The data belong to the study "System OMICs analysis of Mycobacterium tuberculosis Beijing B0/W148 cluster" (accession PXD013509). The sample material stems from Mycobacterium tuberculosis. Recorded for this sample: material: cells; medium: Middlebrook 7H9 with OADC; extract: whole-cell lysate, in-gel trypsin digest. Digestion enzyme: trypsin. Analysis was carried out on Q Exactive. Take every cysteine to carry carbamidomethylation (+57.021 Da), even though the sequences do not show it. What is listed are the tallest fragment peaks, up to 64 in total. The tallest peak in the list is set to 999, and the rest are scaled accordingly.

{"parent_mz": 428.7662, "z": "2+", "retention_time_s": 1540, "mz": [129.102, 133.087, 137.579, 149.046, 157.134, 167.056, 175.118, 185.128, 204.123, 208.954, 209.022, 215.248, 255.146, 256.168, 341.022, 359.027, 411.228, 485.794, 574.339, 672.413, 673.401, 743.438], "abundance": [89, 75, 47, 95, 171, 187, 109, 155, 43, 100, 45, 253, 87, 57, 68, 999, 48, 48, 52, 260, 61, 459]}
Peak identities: 175.118 = y1 +R; 672.413 = y6; 743.438 = y7 +A; 185.128 = b2 +IA; 256.168 = b3 +A; 157.134 = a2
Candidates, best first:
* IAAAIIER [very likely, 95%]
Formula: C38H69N11O11
Calculated monoisotopic mass: 855.5178 Da
Mass error: +0.1 ppm
Share of listed intensity explained: 35%
Protein: Haloalkane dehalogenase 2 (dhmA2, P9WMS1)
Position in protein: 277-284
Species: Mycobacterium tuberculosis
Order taken from the database: A4-E7